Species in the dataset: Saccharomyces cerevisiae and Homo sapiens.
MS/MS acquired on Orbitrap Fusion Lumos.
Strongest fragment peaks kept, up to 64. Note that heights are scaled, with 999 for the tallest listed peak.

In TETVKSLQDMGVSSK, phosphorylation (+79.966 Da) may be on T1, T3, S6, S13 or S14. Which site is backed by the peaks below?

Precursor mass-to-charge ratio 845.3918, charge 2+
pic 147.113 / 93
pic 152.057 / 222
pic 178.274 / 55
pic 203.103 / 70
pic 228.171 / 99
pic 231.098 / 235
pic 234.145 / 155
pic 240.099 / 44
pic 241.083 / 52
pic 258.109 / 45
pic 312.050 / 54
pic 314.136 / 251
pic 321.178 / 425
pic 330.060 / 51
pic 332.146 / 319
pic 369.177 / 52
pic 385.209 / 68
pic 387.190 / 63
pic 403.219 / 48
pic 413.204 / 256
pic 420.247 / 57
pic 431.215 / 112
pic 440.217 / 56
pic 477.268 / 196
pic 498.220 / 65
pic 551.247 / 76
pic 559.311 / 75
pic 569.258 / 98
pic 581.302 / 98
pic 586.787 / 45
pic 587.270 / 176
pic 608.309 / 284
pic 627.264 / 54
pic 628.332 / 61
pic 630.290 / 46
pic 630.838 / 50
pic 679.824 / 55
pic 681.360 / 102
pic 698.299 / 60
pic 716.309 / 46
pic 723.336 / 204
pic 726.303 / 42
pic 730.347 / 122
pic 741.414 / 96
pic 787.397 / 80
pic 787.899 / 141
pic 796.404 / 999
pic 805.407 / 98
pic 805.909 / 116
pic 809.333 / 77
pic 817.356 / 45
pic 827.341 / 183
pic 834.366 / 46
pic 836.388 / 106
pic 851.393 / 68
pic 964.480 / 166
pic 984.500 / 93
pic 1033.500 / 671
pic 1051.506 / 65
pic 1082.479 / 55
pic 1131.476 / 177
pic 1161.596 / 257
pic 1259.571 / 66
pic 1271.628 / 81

Modified at S6: TETVKS(+79.97)LQDMGVSSK. Compatible with b3 at 332.146, b4 at 431.215 and y10 at 1131.476: S6. Not compatible: T3. Modification at S6 explains b2 at 231.098, b3 at 332.146 and y10 at 1131.476; modification at T1 does not. S6 accounts for y3 at 321.178, y5 at 477.268 and y6 at 608.309, which S13 cannot do.

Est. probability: 0.99
Fragment annotation:
- 147.11: y1
- 203.10: a2
- 228.17: VK internal
- 231.10: b2
- 234.15: y2
- 314.14: b3-18
- 321.18: y3
- 332.15: b3
- 403.22: y4-17
- 413.20: b4-18
- 420.25: y4
- 431.22: b4
- 477.27: y5
- 559.31: b5
- 581.30: y11-98^2
- 586.79: b11-98^2
- 608.31: y6
- 627.26: b11-17^2
- 628.33: b6-98
- 630.29: y11^2
- 630.84: y12-98^2
- 679.82: y12^2
- 681.36: y13-98^2
- 723.34: y7
- 726.30: b6
- 730.35: y13^2
- 741.41: b7-98
- 796.40: precursor-98^2
- 834.37: y8-17
- 836.39: precursor-18^2
- 851.39: y8
- 964.48: y9
- 984.50: b9-98
- 1033.50: y10-98
- 1082.48: b9
- 1131.48: y10
- 1161.60: y11-98
- 1259.57: y11
- 1271.63: b12-98